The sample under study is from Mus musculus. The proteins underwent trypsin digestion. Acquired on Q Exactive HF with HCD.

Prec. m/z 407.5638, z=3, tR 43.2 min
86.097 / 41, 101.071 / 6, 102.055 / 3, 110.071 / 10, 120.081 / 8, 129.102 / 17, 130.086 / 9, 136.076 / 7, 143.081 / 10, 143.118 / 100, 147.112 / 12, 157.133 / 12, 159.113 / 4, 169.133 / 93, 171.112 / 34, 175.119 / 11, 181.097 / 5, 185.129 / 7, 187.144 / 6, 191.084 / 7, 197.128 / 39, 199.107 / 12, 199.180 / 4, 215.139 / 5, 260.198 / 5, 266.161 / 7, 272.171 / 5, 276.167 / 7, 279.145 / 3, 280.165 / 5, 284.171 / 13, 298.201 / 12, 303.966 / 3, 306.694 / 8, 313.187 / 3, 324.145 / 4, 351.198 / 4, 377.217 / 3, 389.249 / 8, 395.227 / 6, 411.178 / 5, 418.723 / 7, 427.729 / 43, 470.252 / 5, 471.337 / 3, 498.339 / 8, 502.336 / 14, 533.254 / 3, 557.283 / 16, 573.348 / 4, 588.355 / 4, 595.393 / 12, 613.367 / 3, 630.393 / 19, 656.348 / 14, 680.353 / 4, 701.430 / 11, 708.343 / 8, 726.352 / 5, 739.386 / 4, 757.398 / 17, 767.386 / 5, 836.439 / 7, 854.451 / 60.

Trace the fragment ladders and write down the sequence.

The 3+ precursor at m/z 407.5638 corresponds to a neutral mass of 1219.670 Da.

y series, read from the C-terminus, starting from water plus a proton (19.018):
y1 147.112: +128.094 = K
y2 284.171: +137.059 = H
y3 470.252: +186.081 = W
y4 557.283: +87.031 = S
y5 656.348: +99.065 = V
y6 757.398: +101.050 = T
y7 854.451: +97.053 = P
Taking the last y ion from MH+ leaves 366.23 = a gap of unknown composition

The steps fix <366.23>PTVSWHK, where a mass stands for residues that they leave open.

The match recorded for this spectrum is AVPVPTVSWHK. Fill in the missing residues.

366.23 = AVPV (calculated 366.227)
Peptide mass: 1219.671 Da (calculated).

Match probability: 0.99
What each peak is:
110.071: immonium H
129.102: y1-H2O
130.086: y1-NH3
143.118: a2
147.112: y1
169.133: int(VP-CO)
171.112: b2
181.097: int(PT-H2O)
197.128: int(VP)
199.107: int(PT)
266.161: y2-H2O
279.145: y4++
284.171: y2
324.145: int(WH)
395.227: int(PVPT)
411.178: int(SWH)
418.723: y7-H2O++
427.729: y7++
470.252: y3
557.283: y4
656.348: y5
708.343: int(PTVSWH)
739.386: y6-H2O
757.398: y6
836.439: y7-H2O
854.451: y7